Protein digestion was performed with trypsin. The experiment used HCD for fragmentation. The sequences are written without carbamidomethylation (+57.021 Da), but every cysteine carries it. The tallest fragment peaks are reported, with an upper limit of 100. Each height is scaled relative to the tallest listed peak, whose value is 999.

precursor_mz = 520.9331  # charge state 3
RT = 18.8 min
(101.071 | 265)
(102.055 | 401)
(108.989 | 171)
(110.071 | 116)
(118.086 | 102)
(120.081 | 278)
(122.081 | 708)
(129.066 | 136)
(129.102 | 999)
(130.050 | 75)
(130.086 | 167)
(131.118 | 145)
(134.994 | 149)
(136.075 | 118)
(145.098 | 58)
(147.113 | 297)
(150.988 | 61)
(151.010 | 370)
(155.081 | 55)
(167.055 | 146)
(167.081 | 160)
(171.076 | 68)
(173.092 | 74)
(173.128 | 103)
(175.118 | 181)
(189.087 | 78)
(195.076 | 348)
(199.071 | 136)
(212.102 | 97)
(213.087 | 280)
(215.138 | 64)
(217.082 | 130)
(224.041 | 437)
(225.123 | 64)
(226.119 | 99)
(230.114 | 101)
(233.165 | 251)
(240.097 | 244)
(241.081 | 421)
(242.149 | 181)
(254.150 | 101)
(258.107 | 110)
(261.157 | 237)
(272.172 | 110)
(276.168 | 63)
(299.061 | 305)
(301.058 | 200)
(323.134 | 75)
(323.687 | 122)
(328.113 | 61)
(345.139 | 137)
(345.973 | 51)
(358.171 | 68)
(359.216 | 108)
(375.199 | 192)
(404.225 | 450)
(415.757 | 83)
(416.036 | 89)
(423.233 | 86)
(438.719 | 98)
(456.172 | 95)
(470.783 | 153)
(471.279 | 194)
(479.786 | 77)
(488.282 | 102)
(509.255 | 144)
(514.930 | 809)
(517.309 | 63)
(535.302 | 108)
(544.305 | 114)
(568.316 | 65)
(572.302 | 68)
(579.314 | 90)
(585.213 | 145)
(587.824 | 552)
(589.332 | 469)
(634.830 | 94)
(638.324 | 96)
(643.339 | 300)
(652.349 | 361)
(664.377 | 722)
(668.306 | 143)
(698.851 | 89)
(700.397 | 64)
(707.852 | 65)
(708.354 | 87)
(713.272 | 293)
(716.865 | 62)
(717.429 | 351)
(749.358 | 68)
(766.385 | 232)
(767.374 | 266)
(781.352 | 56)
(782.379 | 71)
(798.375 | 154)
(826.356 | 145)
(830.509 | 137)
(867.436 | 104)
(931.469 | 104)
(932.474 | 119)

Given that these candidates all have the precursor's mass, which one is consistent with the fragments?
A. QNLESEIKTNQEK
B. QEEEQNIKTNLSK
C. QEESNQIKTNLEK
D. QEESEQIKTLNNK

The answer is D, QEESEQIKTLNNK. For the b and y ions, the match counts are 3 for A, 6 for B, 7 for C and 16 for D.

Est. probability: 99%
Assigned peaks: 101.071 = a1 | 102.055 = imm E | 129.102 = y1-H2O | 130.086 = y1-NH3 | 147.113 = y1 | 230.114 = a2 | 240.097 = b2-H2O | 241.081 = b2-NH3 | 258.107 = b2 | 261.157 = y2 | 345.139 = SEQ internal | 358.171 = y3-NH3 | 359.216 = y6²⁺ | 375.199 = y3 | 415.757 = y7²⁺ | 456.172 = b4-H2O | 470.783 = y8-H2O²⁺ | 471.279 = y8-NH3²⁺ | 479.786 = y8²⁺ | 488.282 = y4 | 514.930 = precursor-H2O³⁺ | 535.302 = y9-H2O²⁺ | 544.305 = y9²⁺ | 572.302 = y5-NH3 | 579.314 = y10-NH3²⁺ | 585.213 = b5-H2O | 587.824 = y10²⁺ | 589.332 = y5 | 643.339 = y11-H2O²⁺ | 652.349 = y11²⁺ | 698.851 = b12-H2O²⁺ | 700.397 = y6-NH3 | 707.852 = b12²⁺ | 708.354 = y12-NH3²⁺ | 713.272 = b6-H2O | 716.865 = y12²⁺ | 717.429 = y6 | 826.356 = b7-H2O | 830.509 = y7